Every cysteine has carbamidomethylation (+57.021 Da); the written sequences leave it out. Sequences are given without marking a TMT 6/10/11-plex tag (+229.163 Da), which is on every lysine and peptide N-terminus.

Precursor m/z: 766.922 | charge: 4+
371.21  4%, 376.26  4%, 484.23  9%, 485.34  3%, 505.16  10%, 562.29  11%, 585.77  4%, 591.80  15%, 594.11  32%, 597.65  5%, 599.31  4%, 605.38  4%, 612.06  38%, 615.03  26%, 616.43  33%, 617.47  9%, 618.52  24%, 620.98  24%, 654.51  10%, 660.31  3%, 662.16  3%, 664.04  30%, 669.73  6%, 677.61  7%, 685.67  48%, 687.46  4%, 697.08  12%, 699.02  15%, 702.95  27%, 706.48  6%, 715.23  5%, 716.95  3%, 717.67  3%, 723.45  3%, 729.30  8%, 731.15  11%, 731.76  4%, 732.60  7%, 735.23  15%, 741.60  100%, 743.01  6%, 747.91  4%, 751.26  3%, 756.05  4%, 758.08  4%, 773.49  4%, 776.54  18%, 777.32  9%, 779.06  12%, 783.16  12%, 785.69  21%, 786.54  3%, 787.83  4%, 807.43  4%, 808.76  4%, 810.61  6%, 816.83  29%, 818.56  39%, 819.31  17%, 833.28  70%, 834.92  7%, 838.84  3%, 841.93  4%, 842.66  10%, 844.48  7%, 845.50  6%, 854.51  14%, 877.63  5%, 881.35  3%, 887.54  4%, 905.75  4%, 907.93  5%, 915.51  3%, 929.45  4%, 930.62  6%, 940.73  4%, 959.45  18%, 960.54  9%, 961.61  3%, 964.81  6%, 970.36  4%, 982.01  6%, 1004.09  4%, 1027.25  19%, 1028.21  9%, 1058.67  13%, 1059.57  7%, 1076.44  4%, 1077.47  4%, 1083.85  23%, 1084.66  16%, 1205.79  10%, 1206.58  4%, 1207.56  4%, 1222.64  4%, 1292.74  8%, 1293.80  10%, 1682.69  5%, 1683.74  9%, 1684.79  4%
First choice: VACLLERDPIPAAHSFVDLLLCVAR - confident, 99%
Calculated mass: 3063.6565 Da
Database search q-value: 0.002
Measured neutral mass: 3063.659 Da
Order not shown by the fragments: V1-E6, R7-D8, P9-I10, P11-A12, C22-R25
Peak annotations: y4 = 505.16 | b14 3+ = 591.80 | b8 2+ = 594.11 | y5 = 618.52 | b15 3+ = 620.98 | b10 2+ = 699.02 | b17 3+ = 702.95 | b19 3+ = 779.06 | b12 2+ = 783.16 | b20 3+ = 816.83 | b13 2+ = 818.56 | y15 2+ = 834.92 | y7 = 844.48 | b21 3+ = 854.51 | b6 = 915.51 | b15 2+ = 930.62 | y8 = 959.45 | y8 isotope = 960.54 | b16 2+ = 1004.09 | y9 = 1058.67 | y9 isotope = 1059.57 | y10 = 1205.79 | y11 = 1292.74

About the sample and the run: Sample organism: Homo sapiens. Conditions of this sample: material: cell line lysate. Proteolysis was carried out with trypsin. Recorded with CID fragmentation (instrument: Orbitrap Fusion). Fragments were measured at unit resolution, so match them within 0.5 m/z.